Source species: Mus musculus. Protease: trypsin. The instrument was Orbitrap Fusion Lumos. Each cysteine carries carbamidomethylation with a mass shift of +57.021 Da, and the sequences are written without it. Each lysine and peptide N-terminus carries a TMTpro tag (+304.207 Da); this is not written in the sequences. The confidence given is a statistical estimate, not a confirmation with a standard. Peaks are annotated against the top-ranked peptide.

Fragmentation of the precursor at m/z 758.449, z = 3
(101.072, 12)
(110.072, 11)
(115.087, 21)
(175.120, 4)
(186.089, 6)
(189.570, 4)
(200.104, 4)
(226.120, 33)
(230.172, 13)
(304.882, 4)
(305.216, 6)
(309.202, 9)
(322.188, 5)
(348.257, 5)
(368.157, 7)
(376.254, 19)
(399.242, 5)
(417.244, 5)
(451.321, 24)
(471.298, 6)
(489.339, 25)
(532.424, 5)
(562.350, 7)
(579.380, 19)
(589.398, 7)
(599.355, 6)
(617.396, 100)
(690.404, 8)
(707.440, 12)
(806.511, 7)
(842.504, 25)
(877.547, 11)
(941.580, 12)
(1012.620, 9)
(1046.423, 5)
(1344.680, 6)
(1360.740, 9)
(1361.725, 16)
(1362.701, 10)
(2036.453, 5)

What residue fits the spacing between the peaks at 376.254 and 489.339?
The gap amounts to 113.085; the matching residue is leucine or isoleucine (L/I) at residue mass 113.084.

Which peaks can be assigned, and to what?
451.321: y1 +K, 579.380: y2 +Q, 707.440: y3 +Q, 806.511: y4 +V, 877.547: y5 +A, 376.254: b1 +A, 489.339: b2 +I, 617.396: b3 +Q, 842.504: b5 +PQ, 941.580: b6 +V, 1012.620: b7 +A, 562.350: y2-NH3, 348.257: a1, 589.398: a3, 186.089: int QG, 200.104: int AQ, 226.120: int QP, 101.072: immonium Q, 305.216: cleaved tag

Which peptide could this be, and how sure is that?
AIQPQVAQGQAAVQQK [very high]

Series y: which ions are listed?
y1, y2, y3, y4 and y5.

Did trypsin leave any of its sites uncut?
Zero missed sites.

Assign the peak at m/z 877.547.
m/z 877.547 = y5; the last 5 residues (AVQQK), charge 1+.